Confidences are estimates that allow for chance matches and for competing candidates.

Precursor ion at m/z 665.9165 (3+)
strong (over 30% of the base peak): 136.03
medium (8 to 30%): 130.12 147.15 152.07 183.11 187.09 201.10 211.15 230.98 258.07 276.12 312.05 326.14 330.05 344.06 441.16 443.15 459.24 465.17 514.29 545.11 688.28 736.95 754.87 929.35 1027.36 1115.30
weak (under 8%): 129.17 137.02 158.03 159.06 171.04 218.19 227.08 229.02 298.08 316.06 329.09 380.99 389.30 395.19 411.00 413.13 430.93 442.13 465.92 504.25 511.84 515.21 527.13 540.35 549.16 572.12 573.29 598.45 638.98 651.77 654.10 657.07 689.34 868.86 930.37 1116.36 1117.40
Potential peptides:
  EVDDILGEGS(+79.97)DDS(+79.97)DIEK (confidence 0.99)
Modified residues: phosphorylation on S10 and phosphorylation on S13; Elemental formula: C74H120N18O42P2; Monoisotopic mass: 1994.7283 Da; Mass error: -0.3 ppm; Share of listed intensity explained: 37%; Bonds covered: 9 of 16; Protein match: RNA polymerase II subunit A C-terminal domain phosphatase (Ctdp1, Q7TSG2); Order not fixed by the main ion series: E1-V2, L6-G9, S10-S13
Peak annotations: y1-H2O (129.17), y1-NH3 (130.12), y1 (147.15), a2 (201.10), b2-H2O (211.15), b2 (229.02), y2-H2O (258.07), y2 (276.12), a3 (316.06), b3-H2O (326.14), b3 (344.06), y3 (389.30), b4-H2O (441.16), b4-H2O 13C (442.13), b4 (459.24), b9²⁺ (465.17), y4 (504.25), y9-H3PO4²⁺ (514.29), b5 (572.12), y5-H3PO4 (573.29), y6-H3PO4 (688.28), y6-H3PO4 13C (689.34), y9-H3PO4 (1027.36)

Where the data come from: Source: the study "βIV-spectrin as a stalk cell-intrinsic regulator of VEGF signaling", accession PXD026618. Taxon: Mus musculus. Sample details: material: endothelial cells; extract: phosphopeptide enrichment, TiO2. The mass spectrometer was Orbitrap Fusion Lumos. Fragment tolerance: 0.5 m/z.